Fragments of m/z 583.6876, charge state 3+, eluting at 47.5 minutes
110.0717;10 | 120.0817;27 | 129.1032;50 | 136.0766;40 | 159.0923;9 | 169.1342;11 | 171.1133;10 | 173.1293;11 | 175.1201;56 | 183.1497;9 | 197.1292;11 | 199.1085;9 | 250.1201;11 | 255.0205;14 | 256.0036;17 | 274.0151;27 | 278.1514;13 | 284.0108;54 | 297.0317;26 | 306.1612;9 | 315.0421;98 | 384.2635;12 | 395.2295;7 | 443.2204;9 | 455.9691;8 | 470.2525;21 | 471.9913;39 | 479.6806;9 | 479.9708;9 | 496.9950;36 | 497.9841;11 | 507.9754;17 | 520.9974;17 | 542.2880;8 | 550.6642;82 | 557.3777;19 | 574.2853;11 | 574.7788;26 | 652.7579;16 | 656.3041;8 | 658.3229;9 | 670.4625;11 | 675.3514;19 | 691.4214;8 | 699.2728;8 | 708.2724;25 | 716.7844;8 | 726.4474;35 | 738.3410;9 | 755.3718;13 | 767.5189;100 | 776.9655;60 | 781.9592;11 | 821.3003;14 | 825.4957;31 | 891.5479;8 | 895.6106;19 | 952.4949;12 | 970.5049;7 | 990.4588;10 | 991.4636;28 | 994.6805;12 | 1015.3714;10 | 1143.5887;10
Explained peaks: 175.1201: y(1) +R, 557.3777: y(5), 670.4625: y(6) +L, 767.5189: y(7) +P, 384.2635: y(7)++, 895.6106: y(8) +K, 994.6805: y(9) +V, 726.4474: y(13)++, 776.9655: y(14)++ +T, 825.4957: y(15)++ +P, 550.6642: y(15)+++, 197.1292: b(2) +VP, 755.3718: b(7), 738.3410: b(7)-NH3, 169.1342: a(2), 656.3041: internal PTSNQQ
Proposed peptide: VPTSNQQVKPLGLVLR
Est. probability: 99%
Modifications: none | Theoretical neutral mass: 1748.0309 Da | Precursor neutral mass: 1748.041 Da | Stretches of unproven order: S4-Q7, G12-L15

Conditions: The sample was sourced from Homo sapiens. The peptide ions were fragmented by HCD.